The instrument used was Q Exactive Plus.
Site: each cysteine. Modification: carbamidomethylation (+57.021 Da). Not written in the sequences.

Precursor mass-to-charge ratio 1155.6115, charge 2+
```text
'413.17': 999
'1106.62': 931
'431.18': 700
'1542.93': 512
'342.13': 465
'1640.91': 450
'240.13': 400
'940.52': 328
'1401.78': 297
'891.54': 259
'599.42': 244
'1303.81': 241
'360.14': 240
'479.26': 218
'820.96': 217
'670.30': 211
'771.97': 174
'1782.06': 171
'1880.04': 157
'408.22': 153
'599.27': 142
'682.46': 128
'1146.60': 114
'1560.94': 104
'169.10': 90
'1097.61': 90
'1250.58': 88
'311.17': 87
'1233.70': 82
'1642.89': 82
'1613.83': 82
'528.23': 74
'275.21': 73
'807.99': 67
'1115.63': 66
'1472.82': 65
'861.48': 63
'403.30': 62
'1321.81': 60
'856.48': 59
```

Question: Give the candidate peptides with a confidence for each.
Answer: [Acetyl]-SETAPAAPAAPAPVEKT[Phospho]PVKKK, 99%

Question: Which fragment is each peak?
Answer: 169.10 is int(AP), 240.13 is int(APA), 275.21 is y2, 311.17 is int(APAA), 342.13 is b3-H2O, 360.14 is b3, 403.30 is y3, 408.22 is int(PAAPA), 413.17 is b4-H2O, 431.18 is b4, 479.26 is int(PAAPAA), 528.23 is b5, 599.27 is b6, 599.42 is y5, 670.30 is b7, 682.46 is y6-H3PO4, 771.97 is y15-H3PO4++, 820.96 is y15++, 856.48 is y16++, 940.52 is y18++, 1106.62 is parent-H3PO4++, 1146.60 is parent-H2O++, 1233.70 is y10, 1303.81 is y12-H3PO4, 1401.78 is y12, 1472.82 is y13, 1542.93 is y15-H3PO4, 1613.83 is b17-H3PO4, 1640.91 is y15, 1782.06 is y18-H3PO4, 1880.04 is y18

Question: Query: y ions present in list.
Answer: y2, y3, y5, y10, y12, y13, y15, y16 and y18.

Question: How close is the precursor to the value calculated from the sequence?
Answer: Using the theoretical m/z of 1155.6089, one obtains an error of +2.3 ppm.

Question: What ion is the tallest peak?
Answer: m/z: 413.17 | Ion: b4-H2O | Description: the first 4 residues (SETA), charge 1+ after loss of water